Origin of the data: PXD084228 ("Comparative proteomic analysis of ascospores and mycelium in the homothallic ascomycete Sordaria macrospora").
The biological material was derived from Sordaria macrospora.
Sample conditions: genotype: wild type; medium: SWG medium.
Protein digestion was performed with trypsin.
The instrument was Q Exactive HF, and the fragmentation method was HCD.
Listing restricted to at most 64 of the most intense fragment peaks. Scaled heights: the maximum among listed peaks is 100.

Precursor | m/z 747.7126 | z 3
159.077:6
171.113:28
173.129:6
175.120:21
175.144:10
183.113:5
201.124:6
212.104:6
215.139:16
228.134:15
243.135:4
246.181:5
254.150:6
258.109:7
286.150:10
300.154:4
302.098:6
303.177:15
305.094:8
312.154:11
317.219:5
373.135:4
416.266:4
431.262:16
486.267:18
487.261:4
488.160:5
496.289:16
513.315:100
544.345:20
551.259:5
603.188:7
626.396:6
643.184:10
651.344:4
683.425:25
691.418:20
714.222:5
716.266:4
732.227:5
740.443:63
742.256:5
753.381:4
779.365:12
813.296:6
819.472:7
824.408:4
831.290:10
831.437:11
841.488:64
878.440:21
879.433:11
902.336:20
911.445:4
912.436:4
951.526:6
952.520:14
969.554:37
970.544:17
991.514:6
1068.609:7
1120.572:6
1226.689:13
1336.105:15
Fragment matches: y1 175.120; y2 303.177; y3 416.266; y4 513.315; y5 626.396; y6 683.425; y7 740.443; y8 841.488; y9 969.554; y10 1068.609; y12 1226.689; b2 171.113; b3 300.154; b8 831.290; b9 902.336; y2-NH3 286.150; y4-NH3 496.289; y9-H2O 951.526; y9-NH3 952.520; b7-H2O 742.256; b8-H2O 813.296; int(SA) 159.077; int(IS-CO) 173.129; int(IS-H2O) 183.113; int(IS) 201.124; int(VQ) 228.134; int(DAA) 258.109; int(DDA) 302.098; int(DDAA) 373.135
Call: AVEDDDDAAISAVQTGGIPIQR (good)
Elemental formula: C93H153N27O37; Intensity explained: 63%; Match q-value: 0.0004; Precursor neutral mass: 2240.116 Da; Order not fixed by the main ion series: A1-V2, D4-A8, S11-A12